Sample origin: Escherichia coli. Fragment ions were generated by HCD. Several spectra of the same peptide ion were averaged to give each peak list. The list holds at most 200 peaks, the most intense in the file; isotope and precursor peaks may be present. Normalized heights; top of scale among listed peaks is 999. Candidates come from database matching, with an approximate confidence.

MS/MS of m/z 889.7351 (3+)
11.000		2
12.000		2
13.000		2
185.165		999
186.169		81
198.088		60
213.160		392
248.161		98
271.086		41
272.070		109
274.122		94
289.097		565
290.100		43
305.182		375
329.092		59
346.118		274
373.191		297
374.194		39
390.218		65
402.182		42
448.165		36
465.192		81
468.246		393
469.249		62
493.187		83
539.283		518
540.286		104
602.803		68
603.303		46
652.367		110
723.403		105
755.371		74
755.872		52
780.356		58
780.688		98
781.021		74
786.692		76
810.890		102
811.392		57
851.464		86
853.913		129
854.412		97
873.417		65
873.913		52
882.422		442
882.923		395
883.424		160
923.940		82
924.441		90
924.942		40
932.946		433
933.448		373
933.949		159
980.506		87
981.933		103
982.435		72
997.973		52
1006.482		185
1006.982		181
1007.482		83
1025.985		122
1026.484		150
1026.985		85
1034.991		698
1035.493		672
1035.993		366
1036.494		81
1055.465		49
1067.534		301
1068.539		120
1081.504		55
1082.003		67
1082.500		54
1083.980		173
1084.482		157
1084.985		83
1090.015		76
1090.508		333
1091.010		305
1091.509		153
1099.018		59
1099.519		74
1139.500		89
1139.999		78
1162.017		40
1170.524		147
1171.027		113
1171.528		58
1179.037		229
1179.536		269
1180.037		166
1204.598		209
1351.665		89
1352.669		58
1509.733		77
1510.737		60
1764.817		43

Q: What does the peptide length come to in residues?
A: The peptide is 24 residues long.

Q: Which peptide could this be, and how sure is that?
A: VIC[Carbamidomethyl]QGFTGS[Phospho]QGTFHSEQAIAYGTK [0.95]

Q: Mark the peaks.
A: 248.161 y(2) +TK; 305.182 y(3) +G; 468.246 y(4) +Y; 539.283 y(5) +A; 652.367 y(6) +I; 723.403 y(7) +A; 851.464 y(8) +Q; 980.506 y(9) +E; 1067.534 y(10) +S; 1204.598 y(11) +H; 602.803 y(11)^2; 1351.665 y(12) +F; 1509.733 y(14) +GT; 755.371 y(14)^2; 981.933 y(18)^2; 1055.465 y(19)^2 +F; 1083.980 y(20)^2 +G; 213.160 b(2) +VI; 373.191 b(3) +C[Carbamidomethyl]; 810.890 y(15)-NH3^2; 853.913 y(16)-H3PO4^2; 882.422 y(17)-H3PO4^2; 932.946 y(18)-H3PO4^2; 1006.482 y(19)-H3PO4^2; 1034.991 y(20)-H3PO4^2; 1099.018 y(21)-H3PO4^2; 1139.500 y(21)-NH3^2; 1179.037 y(22)-H3PO4^2; 185.165 a(2); 274.122 IC[Carbamidomethyl] internal; 289.097 C[Carbamidomethyl]Q internal; 346.118 C[Carbamidomethyl]QG internal; 402.182 IC[Carbamidomethyl]Q internal; 493.187 C[Carbamidomethyl]QGF internal; 186.169 a(2)+i; 290.100 C[Carbamidomethyl]Q internal+i; 374.194 b(3)+i; 469.249 y(4)+i; 540.286 y(5)+i; 603.303 y(11)^2+i; 755.872 y(14)^2+i; 811.392 y(15)-NH3^2+i; 854.412 y(16)-H3PO4^2+i; 882.923 y(17)-H3PO4^2+i; 883.424 y(17)-H3PO4^2+2i; 933.448 y(18)-H3PO4^2+i; 933.949 y(18)-H3PO4^2+2i; 982.435 y(18)^2+i; 1006.982 y(19)-H3PO4^2+i; 1007.482 y(19)-H3PO4^2+2i; 1035.493 y(20)-H3PO4^2+i; 1035.993 y(20)-H3PO4^2+2i; 1036.494 y(20)-H3PO4^2+3i; 1068.539 y(10)+i; 1084.482 y(20)^2+i; 1084.985 y(20)^2+2i; 1099.519 y(21)-H3PO4^2+i; 1139.999 y(21)-NH3^2+i; 1179.536 y(22)-H3PO4^2+i; 1180.037 y(22)-H3PO4^2+2i; 1352.669 y(12)+i; 1510.737 y(14)+i

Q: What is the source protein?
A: Succinate--CoA ligase [ADP-forming] subunit alpha (sucD, P0AGE9), residues 11 to 34.

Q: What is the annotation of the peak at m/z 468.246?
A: The ion y(4) gives the peak at m/z 468.246; it corresponds to the last 4 residues (YGTK), charge 1+.

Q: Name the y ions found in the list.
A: y2, y3, y4, y5, y6, y7, y8, y9, y10, y11, y12, y14, y18, y19 and y20.

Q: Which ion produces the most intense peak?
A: The identity of the m/z 185.165 peak is a(2): the first 2 residues (VI), charge 1+, minus CO.